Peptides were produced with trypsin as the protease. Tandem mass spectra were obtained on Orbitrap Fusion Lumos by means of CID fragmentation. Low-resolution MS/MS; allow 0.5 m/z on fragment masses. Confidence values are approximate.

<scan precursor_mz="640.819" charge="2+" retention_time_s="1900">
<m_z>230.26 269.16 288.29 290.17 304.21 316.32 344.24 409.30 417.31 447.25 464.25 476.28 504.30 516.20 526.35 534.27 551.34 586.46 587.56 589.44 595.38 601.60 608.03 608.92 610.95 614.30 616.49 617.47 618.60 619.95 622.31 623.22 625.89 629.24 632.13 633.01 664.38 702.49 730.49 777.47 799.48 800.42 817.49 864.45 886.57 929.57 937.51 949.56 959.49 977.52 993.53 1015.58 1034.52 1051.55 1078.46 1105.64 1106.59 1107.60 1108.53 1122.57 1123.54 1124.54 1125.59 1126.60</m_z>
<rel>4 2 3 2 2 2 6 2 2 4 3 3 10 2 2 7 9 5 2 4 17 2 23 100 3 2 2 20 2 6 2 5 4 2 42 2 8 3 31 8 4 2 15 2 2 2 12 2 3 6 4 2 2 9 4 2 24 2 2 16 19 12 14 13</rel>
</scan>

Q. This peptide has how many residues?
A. 8 amino acid residues.

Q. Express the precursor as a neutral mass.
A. It is 1279.623 Da, since (m/z − 1.00728) × 2 gives that value.

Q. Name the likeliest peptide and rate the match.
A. [TMT6plex]-NC[Carbamidomethyl]LLSC[Carbamidomethyl]ER
ID confidence: near certain, 99%

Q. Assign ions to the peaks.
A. y(2) +ER (304.21) | y(3) +C[Carbamidomethyl] (464.25) | y(4) +S (551.34) | y(5) +L (664.38) | y(6) +L (777.47) | y(7) +C[Carbamidomethyl] (937.51) | b(1) +[TMT6plex]-N (344.24) | b(2) +C[Carbamidomethyl] (504.30) | b(3) +L (617.47) | b(4) +L (730.49) | b(5) +S (817.49) | b(6) +C[Carbamidomethyl] (977.52) | b(7) +E (1106.59) | y(3)-NH3 (447.25) | y(4)-NH3 (534.27) | b(5)-H2O (799.48) | b(6)-H2O (959.49) | a(1) (316.32) | a(2) (476.28) | a(3) (589.44) | a(4) (702.49) | parent-H2O(2+) (632.13) | b(3) iso1 (618.60) | b(7) iso1 (1107.60)

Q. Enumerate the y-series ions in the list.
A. y2, y3, y4, y5, y6 and y7.